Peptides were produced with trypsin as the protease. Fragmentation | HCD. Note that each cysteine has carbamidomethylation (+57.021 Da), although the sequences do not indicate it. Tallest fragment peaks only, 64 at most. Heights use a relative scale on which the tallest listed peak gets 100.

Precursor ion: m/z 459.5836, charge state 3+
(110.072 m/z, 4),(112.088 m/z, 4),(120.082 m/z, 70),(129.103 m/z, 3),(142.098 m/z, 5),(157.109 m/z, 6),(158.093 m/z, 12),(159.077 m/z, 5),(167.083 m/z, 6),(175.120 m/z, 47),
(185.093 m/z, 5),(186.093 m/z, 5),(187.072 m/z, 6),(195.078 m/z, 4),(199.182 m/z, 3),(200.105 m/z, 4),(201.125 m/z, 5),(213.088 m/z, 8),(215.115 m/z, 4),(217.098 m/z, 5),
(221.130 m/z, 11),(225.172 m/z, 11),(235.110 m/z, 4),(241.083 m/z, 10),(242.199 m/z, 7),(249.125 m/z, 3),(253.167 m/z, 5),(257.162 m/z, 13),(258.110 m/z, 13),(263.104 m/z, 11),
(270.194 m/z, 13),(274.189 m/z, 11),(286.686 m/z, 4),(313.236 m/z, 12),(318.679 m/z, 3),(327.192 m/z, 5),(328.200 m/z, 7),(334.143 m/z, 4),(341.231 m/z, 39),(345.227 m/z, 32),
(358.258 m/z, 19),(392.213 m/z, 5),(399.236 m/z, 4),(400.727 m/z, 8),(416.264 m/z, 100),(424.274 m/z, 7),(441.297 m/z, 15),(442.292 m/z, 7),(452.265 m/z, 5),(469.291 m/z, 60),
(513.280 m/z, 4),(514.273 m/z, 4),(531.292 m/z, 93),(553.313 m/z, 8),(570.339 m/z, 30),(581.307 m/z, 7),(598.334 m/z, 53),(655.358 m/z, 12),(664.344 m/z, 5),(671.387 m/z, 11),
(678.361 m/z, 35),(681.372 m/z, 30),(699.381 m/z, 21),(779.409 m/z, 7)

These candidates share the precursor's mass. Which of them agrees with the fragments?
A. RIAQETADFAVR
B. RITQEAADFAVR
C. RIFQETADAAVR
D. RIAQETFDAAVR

The answer is D.

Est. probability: 99%
Peak labels: 112.088 [immonium R-NH3]; 120.082 [immonium F]; 157.109 [y1-H2O]; 158.093 [y1-NH3]; 159.077 [internal DA-CO]; 175.120 [y1]; 187.072 [internal DA]; 200.105 [internal AQ]; 221.130 [internal TF-CO]; 235.110 [internal FD-CO]; 242.199 [a2]; 249.125 [internal TF]; 253.167 [b2-NH3]; 257.162 [y2-NH3]; 258.110 [internal QE]; 263.104 [internal FD]; 270.194 [b2]; 274.189 [y2]; 313.236 [a3]; 328.200 [y3-NH3]; 334.143 [internal FDA]; 341.231 [b3]; 345.227 [y3]; 399.236 [y4-NH3]; 416.264 [y4]; 441.297 [a4]; 452.265 [b4-NH3]; 469.291 [b4]; 513.280 [y5-H2O]; 531.292 [y5]; 570.339 [a5]; 581.307 [b5-NH3]; 598.334 [b5]; 671.387 [a6]; 678.361 [y6]; 681.372 [b6-H2O]; 699.381 [b6]; 779.409 [y7]